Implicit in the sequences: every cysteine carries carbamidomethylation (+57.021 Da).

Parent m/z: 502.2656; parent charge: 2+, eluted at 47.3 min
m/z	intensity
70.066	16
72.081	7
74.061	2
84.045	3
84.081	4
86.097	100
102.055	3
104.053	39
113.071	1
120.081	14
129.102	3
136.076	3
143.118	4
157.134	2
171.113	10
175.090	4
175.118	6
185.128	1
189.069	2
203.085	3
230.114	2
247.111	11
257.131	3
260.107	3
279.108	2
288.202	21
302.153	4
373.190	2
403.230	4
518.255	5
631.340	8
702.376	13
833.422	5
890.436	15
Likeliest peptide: IGMAIDDLR
Chance of being right: 99%
Modifications: none | Formula: C42H74N12O14S | Intensity explained: 78% | From protein: D-xylose-binding periplasmic protein (xylF, P37387) | Protein positions: 28-36 | Organism: Escherichia coli | Order not fixed by the main ion series: none
Fragment assignments: y1 at 175.118 | y2 at 288.202 | y3 at 403.230 | y4 at 518.255 | y5 at 631.340 | y6 at 702.376 | y7 at 833.422 | y8 at 890.436 | b2 at 171.113 | b3 at 302.153 | b4 at 373.190 | a2 at 143.118 | internal AI-28 at 157.134 | internal MA-28 at 175.090 | internal AI at 185.128 | internal GM at 189.069 | internal MA at 203.085 | internal GMA at 260.107 | imm. L/I at 86.097 | imm. M at 104.053

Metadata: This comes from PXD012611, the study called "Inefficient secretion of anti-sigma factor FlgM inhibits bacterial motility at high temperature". The sample was obtained from Escherichia coli. Conditions of this sample: run type: fraction series; material: cells; pool: peptides of all growth temperatures (37°C and 42°C); extract: high pH reversed-phase peptide fraction. The enzyme used for digestion was trypsin. MS used: Q Exactive.